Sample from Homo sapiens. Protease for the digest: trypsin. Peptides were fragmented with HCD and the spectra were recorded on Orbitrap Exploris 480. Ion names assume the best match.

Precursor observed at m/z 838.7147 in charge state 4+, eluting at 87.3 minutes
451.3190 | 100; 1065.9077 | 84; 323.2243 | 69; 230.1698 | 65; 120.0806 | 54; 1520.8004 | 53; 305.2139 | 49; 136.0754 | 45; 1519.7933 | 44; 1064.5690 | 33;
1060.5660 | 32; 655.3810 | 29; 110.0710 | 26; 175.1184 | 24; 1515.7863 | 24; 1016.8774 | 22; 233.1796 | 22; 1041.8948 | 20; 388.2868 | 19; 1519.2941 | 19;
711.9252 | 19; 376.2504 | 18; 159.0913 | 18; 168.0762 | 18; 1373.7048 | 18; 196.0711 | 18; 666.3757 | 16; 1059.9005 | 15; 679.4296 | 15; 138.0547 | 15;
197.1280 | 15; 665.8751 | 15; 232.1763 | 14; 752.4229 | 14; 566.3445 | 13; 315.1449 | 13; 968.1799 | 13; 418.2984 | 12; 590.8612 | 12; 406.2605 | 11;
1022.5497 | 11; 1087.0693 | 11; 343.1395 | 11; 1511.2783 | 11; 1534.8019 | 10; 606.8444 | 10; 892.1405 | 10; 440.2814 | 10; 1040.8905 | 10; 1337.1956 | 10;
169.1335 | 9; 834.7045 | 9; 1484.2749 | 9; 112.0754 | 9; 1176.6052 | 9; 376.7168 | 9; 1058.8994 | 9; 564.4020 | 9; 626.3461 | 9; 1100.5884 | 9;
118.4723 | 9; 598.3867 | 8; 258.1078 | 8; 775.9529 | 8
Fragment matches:
451.3190 y1
566.3445 y2
679.4296 y3
665.8751 y8^2
406.2605 b1
590.8612 b5^2
655.3810 b6^2
711.9252 b7^2
775.9529 b8^2
1337.1956 b17^2
120.0806 Imm-F
136.0754 Imm-Y
305.2139 whole tag
666.3757 y8^2 13C
Candidate sequences:
1) (tmtpro)-TNEK(tmtpro)VELQELNDRFANYIDK(tmtpro) | high, 90%
Precursor mass error: +0.1 ppm; Bonds covered: 9 of 19; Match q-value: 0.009; Taxon: Homo sapiens; Measured neutral mass: 3350.830 Da; Order not fixed by the main ion series: N2-V5, E9-D12, R13-Y17